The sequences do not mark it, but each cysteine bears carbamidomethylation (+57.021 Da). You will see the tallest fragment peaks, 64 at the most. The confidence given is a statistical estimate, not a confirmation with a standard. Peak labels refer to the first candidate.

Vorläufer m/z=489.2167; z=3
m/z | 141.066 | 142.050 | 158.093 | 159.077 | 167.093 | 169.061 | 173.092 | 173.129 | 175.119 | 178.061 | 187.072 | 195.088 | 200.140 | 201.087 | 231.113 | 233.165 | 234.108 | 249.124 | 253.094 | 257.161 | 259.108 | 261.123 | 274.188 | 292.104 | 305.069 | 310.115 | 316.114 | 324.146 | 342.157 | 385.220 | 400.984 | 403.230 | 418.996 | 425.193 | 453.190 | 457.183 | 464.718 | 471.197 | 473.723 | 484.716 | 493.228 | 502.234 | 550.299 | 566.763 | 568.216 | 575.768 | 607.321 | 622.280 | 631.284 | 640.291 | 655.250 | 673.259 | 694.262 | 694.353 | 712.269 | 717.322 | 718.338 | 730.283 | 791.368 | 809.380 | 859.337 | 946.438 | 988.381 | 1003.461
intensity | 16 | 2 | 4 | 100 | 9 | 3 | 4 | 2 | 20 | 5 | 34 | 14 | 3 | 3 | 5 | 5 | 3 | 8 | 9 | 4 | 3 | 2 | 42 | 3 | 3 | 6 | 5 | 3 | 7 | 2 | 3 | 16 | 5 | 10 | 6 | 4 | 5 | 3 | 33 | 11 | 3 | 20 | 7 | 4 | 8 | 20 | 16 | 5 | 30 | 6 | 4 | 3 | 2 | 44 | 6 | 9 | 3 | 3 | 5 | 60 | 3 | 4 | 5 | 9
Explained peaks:
175.119 → y(1) +R
274.188 → y(2) +V
403.230 → y(3) +E
550.299 → y(4) +F
607.321 → y(5) +G
694.353 → y(6) +S
809.380 → y(7) +D
946.438 → y(8) +H
473.723 → y(8)++
1003.461 → y(9) +G
502.234 → y(9)++
575.768 → y(10)++ +F
640.291 → y(11)++ +E
187.072 → b(2) +DA
316.114 → b(3) +E
158.093 → y(1)-NH3
257.161 → y(2)-NH3
385.220 → y(3)-H2O
791.368 → y(7)-H2O
464.718 → y(8)-H2O++
493.228 → y(9)-H2O++
566.763 → y(10)-H2O++
631.284 → y(11)-H2O++
169.061 → b(2)-H2O
159.077 → a(2)
167.093 → GH-CO internal
173.092 → AE-CO internal
195.088 → GH internal
201.087 → AE internal
253.094 → HD internal
310.115 → GHD internal
342.157 → FGH internal
457.183 → FGHD internal
471.197 → EFGH internal
First choice: DAEFGHDSGFEVR (99%)
Modified residues: none | Calculated monoisotopic mass: 1464.6270 Da | Error: +0.9 ppm | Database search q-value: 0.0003 | Neutral mass: 1464.628 Da | Specificity: one end was not made by the enzyme | Order not fixed by the main ion series: D1-A2

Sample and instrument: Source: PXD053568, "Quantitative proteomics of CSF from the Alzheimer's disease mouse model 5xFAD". Source species: Mus musculus. Sample conditions: material: cerebrospinal fluid. Digestion enzyme: trypsin. Instrument = Q Exactive HF; fragmentation = HCD.